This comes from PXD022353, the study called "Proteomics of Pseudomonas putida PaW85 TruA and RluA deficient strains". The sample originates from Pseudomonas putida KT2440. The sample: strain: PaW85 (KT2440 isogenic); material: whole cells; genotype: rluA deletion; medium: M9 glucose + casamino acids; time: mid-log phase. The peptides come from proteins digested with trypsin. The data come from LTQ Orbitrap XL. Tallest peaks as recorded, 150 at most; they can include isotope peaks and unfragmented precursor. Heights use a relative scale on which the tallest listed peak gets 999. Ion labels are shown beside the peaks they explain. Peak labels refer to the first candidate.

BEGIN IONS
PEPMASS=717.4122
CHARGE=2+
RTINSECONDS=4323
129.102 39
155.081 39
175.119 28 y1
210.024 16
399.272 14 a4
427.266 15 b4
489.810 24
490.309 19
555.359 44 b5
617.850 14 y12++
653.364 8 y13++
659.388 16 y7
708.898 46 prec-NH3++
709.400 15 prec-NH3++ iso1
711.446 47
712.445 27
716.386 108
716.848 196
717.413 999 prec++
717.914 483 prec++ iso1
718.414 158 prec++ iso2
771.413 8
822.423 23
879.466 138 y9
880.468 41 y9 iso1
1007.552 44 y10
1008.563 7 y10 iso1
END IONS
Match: KANLKGYGGSGLLR [90%]
PTMs: none; Mass error: -3.6 ppm; Bonds covered: 6 of 13; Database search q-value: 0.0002; Organism: Pseudomonas putida